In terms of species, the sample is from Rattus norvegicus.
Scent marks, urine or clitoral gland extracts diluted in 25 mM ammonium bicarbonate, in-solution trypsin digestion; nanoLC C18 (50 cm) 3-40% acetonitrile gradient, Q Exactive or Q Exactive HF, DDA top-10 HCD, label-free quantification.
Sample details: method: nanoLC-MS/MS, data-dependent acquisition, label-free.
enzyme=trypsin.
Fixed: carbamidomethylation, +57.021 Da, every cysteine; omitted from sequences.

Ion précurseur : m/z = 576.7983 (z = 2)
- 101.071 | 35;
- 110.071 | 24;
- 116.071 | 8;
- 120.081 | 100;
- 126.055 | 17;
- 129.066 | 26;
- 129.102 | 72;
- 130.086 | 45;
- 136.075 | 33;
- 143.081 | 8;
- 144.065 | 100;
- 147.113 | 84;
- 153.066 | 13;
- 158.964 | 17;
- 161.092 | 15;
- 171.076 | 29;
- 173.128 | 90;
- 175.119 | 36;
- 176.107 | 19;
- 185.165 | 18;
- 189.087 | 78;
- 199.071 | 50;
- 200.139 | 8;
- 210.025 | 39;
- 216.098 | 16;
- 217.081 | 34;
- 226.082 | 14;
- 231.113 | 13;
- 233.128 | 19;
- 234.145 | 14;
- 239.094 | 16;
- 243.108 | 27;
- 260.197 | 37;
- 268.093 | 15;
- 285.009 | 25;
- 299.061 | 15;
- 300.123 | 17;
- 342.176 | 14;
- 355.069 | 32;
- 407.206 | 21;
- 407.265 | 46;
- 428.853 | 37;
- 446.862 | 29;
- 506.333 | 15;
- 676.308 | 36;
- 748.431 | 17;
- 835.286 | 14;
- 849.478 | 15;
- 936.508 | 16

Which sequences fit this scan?
DTSNTQVFLK
Reliability: almost certain
Other contenders: none

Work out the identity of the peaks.
Imm-Q = 101.071, Imm-F = 120.081, y1-H2O+ = 129.102, y1-NH3+ = 130.086, y1+ = 147.113, a2+ = 189.087, b2-H2O+ = 199.071, b2+ = 217.081, y2+ = 260.197, y3+ = 407.265, y4+ = 506.333, y7+ = 849.478, y8+ = 936.508

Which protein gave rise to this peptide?
RCG64222 (rCG_64222, A6KDK1), residues 93 to 102 (not unique: other genes encoding it, 1).

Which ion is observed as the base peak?
The peak at m/z 120.081 is Imm-F: the immonium ion of phenylalanine.

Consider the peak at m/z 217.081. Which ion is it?
Ion b2+ is the peak at m/z 217.081: the first 2 residues (DT), charge 1+.